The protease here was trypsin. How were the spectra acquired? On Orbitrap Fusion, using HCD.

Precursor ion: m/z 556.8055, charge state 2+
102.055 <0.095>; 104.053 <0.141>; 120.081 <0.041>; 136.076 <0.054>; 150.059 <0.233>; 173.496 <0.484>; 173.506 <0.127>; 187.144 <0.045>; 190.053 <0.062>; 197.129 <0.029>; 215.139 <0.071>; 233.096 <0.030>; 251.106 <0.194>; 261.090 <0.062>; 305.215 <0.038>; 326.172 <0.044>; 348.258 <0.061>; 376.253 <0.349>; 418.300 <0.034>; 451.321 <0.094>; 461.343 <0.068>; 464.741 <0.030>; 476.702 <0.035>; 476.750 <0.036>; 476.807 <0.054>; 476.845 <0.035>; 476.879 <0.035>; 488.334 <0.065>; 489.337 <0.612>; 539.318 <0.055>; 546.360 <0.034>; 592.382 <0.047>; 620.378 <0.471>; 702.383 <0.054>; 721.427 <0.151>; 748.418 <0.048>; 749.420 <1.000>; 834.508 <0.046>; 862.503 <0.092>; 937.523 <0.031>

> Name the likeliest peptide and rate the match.
[TMTpro]-AIMELTM
Reliability: 99%

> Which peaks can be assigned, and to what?
E immonium	102.055
M immonium	104.053
y1	150.059
internal LT-CO	187.144
internal LT-H2O	197.129
internal LT	215.139
y2-H2O	233.096
y2	251.106
internal ME	261.090
intact tag	305.215
a1	348.258
b1	376.253
a2	461.343
b2	489.337
a3	592.382
b3	620.378
a4	721.427
b4	749.420
a5	834.508
b5	862.503

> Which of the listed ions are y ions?
y1 and y2.